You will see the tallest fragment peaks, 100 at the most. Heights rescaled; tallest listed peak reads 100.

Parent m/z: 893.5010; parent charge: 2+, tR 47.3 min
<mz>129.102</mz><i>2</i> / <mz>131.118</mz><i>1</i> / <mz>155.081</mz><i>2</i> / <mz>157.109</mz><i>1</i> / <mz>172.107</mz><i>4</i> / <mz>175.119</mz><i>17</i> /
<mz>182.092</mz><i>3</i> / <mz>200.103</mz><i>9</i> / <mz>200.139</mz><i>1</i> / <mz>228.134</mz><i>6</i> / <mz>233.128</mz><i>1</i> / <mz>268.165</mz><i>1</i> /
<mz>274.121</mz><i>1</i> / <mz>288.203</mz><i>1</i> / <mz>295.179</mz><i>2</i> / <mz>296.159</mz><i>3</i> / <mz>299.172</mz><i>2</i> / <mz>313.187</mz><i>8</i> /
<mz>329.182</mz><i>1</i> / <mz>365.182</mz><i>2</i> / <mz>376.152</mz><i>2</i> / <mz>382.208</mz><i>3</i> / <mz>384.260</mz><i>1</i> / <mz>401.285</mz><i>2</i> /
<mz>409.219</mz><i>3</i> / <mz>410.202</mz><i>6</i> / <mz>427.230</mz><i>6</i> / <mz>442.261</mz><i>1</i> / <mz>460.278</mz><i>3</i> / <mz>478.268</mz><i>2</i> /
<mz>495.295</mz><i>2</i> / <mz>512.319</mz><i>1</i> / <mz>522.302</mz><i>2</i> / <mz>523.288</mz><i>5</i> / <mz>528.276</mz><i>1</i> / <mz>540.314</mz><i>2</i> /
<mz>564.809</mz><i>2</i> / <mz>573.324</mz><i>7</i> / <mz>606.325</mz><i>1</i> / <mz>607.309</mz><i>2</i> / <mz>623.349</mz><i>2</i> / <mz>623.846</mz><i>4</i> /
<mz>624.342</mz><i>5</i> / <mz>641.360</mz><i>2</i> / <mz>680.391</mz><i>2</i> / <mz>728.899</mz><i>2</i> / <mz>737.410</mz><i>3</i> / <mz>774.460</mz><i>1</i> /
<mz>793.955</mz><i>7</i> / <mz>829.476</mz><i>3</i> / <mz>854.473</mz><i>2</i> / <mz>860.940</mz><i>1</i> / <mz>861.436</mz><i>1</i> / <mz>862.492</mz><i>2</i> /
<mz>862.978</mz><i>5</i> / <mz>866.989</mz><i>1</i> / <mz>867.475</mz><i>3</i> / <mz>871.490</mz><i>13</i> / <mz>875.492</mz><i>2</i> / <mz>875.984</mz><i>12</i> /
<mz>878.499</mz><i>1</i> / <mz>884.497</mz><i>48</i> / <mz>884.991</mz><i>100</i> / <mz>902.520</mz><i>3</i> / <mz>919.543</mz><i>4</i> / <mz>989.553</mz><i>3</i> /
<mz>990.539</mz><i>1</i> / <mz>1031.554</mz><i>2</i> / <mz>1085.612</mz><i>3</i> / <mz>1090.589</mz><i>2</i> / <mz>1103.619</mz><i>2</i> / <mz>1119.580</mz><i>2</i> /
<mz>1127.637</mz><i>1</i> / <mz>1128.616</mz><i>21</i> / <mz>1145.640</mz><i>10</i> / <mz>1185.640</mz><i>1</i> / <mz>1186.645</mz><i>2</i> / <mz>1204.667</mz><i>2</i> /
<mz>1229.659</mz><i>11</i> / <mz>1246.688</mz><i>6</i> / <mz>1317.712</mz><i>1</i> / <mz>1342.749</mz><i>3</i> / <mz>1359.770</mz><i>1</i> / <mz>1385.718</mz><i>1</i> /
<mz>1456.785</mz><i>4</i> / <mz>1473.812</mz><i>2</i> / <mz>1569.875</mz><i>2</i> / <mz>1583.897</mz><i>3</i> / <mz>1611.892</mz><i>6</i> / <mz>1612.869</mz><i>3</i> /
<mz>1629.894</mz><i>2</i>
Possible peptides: {"QALNITPEQFSRLLR": "high, 99%"}
Modifications: none
Calculated mass: 1784.9897 Da
Matched intensity: 79%
Bond coverage: 10 of 14
Measured neutral mass: 1784.987 Da
Residues whose order the peaks leave open: P7-E8, Q9-R12
Peak annotations:
y1-H2O	157.11
a2	172.11
y1	175.12
b2-H2O	182.09
b2	200.10
internal LN-CO	200.14
internal LN	228.13
y2	288.20
b3-H2O	295.18
b3-NH3	296.16
internal ALN	299.17
b3	313.19
internal NIT	329.18
y3-NH3	384.26
y3	401.29
b4-H2O	409.22
b4-NH3	410.20
b4	427.23
y7(2+)	460.28
a5	512.32
b5-H2O	522.30
b5-NH3	523.29
b5	540.31
y9-NH3(2+)	564.81
y9(2+)	573.32
b6-H2O	623.35
y10(2+)	623.85
b6-NH3	624.34
b6	641.36
y11(2+)	680.39
y12-NH3(2+)	728.90
y12(2+)	737.41
y6-NH3	774.46
y13(2+)	793.96
y14(2+)	829.48
p-H2O(2+)	884.50
p-NH3(2+)	884.99
y7-NH3	902.52
y7	919.54
y8-NH3	1031.55
y9-H2O	1127.64
y9-NH3	1128.62
y9	1145.64
y10-NH3	1229.66
y10	1246.69
y11-NH3	1342.75
y11	1359.77
b12	1385.72
y12-NH3	1456.79
y12	1473.81
y13-NH3	1569.88
a14	1583.90
b14	1611.89

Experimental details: Sample conditions: run type: standard. The fragmentation method was HCD. These are synthetic peptides, not a digest.